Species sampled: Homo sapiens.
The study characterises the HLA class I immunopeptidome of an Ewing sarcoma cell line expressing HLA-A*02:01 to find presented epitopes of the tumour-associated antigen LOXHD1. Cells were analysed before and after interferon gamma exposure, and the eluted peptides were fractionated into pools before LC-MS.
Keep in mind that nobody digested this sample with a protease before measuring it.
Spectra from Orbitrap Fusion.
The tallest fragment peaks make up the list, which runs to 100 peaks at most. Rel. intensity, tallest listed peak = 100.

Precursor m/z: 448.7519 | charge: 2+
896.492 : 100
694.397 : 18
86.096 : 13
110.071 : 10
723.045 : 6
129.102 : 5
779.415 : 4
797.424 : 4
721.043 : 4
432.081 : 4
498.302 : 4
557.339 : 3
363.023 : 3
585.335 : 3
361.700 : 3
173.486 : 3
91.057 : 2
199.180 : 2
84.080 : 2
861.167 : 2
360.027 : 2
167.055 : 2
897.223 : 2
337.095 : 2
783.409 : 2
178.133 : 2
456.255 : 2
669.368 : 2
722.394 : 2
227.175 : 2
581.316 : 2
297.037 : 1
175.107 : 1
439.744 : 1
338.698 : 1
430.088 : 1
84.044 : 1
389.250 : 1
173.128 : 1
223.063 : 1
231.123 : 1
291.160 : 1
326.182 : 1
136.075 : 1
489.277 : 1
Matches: {"ILRDSHGV": "99%"}
PTMs: none
Elemental formula: C38H65N13O12
Cleavages seen: 6 of 7
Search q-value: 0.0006
From protein: Small ribosomal subunit protein uS15 (RPS13, P62277)
Location: 53-60
Species: Homo sapiens
Neutral mass: 895.489 Da
Fragment assignments: 175.107: y2 +GV | 783.409: y7 | 227.175: b2 +IL | 498.302: b4 +RD | 585.335: b5 +S | 722.394: b6 +H | 361.700: b6(2+) | 779.415: b7 +G | 199.180: a2 | 557.339: a5 | 694.397: a6 | 439.744: precursor-H2O(2+) | 896.492: precursor | 86.096: imm L/I | 110.071: imm H